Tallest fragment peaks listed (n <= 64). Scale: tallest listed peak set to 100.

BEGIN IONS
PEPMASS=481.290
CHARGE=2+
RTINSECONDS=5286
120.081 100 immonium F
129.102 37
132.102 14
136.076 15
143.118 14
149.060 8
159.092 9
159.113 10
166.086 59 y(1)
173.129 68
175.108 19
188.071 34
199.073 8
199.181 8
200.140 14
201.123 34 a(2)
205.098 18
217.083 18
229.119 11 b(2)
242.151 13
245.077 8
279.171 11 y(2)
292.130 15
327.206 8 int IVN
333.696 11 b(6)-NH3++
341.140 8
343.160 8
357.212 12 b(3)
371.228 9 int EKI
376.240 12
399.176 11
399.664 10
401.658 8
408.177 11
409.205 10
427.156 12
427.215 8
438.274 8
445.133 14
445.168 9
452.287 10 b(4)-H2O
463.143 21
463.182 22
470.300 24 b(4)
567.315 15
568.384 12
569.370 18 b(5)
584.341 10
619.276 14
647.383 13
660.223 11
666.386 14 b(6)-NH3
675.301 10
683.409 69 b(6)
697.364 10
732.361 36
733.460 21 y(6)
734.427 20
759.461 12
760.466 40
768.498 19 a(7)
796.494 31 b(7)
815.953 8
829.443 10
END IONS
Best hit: VEKIVNIF
Confidence in the match: 0.45
Lower-ranked matches: VEKIVNLF - 0.45; VEKLNVFL - 0.05

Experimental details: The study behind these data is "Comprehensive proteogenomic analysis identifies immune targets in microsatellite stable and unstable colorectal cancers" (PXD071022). The origin of the sample is Homo sapiens. Conditions of this sample: material: primary tumor tissue (large intestine); clinical group: colorectal adenocarcinoma; extract: HLA class I peptides (W6/32 immunoprecipitation). Was there a digestion step? No, the peptides were measured without protease treatment. Acquisition instrument: Orbitrap Ascend.